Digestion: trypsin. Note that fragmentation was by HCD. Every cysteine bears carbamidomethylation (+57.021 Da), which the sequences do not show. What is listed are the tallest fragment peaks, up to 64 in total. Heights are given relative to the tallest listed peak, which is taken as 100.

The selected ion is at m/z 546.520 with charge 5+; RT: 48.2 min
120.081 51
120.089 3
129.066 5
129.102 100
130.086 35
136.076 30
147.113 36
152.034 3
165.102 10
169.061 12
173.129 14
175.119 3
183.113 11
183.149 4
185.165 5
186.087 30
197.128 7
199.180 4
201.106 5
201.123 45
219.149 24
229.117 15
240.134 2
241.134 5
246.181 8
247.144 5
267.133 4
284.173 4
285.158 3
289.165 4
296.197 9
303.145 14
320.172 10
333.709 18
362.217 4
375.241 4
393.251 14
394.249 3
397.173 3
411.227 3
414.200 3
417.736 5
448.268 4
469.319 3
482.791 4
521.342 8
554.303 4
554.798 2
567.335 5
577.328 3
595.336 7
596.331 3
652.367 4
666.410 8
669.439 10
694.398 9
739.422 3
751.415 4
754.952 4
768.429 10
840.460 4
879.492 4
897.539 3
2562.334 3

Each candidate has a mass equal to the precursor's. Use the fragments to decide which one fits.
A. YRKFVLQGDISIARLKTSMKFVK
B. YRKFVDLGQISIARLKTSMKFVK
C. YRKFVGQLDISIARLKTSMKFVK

Candidate C: YRKFVGQLDISIARLKTSMKFVK. Matched b and y fragment ions: 14 for A, 14 for B and 16 for C.

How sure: 0.99
Annotated peaks: Imm-F = 120.081; y1-H2O = 129.102; y1-NH3 = 130.086; Imm-Y = 136.076; y1 = 147.113; y3^2 = 197.128; y2 = 246.181; y6^3 = 247.144; VGQ internal = 285.158; b4-H2O^2 = 289.165; b2-NH3 = 303.145; b2 = 320.172; y3-H2O = 375.241; y3 = 393.251; GQLD internal = 414.200; b3 = 448.268; y4 = 521.342; b9^2 = 554.303; b4-H2O = 577.328; b4 = 595.336; a5 = 666.410; b5 = 694.398; y6 = 739.422; b6 = 751.415; y13^2 = 754.952; y7 = 840.460; b7 = 879.492